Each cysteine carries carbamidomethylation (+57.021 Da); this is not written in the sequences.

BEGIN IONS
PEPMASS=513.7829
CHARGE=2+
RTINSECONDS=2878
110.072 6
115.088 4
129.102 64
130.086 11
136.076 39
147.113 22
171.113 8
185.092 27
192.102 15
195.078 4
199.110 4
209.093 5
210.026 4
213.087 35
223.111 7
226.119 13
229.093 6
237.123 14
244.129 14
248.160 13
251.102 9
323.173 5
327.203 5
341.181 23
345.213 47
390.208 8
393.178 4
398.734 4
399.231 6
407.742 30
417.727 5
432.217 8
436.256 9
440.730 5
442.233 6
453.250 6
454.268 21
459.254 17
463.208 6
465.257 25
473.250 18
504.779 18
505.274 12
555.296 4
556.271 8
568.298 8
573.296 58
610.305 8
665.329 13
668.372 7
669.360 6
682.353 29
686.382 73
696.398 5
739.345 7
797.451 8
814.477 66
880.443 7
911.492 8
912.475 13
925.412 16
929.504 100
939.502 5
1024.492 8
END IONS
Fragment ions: {"147.113": "y1", "248.160": "y2", "345.213": "y3", "459.254": "y4", "573.296": "y5", "686.382": "y6", "814.477": "y7", "407.742": "y7++", "929.504": "y8", "465.257": "y8++", "213.087": "b2", "341.181": "b3", "454.268": "b4", "682.353": "b6", "390.208": "b7++", "880.443": "b8", "440.730": "b8++", "129.102": "y1-H2O", "130.086": "y1-NH3", "327.203": "y3-H2O", "442.233": "y4-NH3", "555.296": "y5-H2O", "556.271": "y5-NH3", "668.372": "y6-H2O", "669.360": "y6-NH3", "797.451": "y7-NH3", "398.734": "y7-H2O++", "399.231": "y7-NH3++", "911.492": "y8-H2O", "912.475": "y8-NH3", "195.078": "b2-H2O", "323.173": "b3-H2O", "436.256": "b4-H2O", "665.329": "b6-NH3", "432.217": "b8-NH3++", "185.092": "a2", "504.779": "parent-H2O++", "505.274": "parent-NH3++", "229.093": "internal-NN", "244.129": "internal-DK"}
First choice: PDKINNPTK
Confidence: confident, 99%
Could also be: n/a
Mods: none | Chemical formula: C44H75N13O15 | Calculated mass: 1025.5506 Da | Mass error: +0.7 ppm | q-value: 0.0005 | Protein match: Large ribosomal subunit protein mL44 (MRPL3, P36516) | Location: 128-136 | Cleavage: one end was not made by the enzyme | Stretches of unproven order: none

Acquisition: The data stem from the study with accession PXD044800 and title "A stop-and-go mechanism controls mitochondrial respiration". The biological material was derived from Saccharomyces cerevisiae. The protease here was trypsin. Tandem mass spectra were obtained on Orbitrap Exploris 480.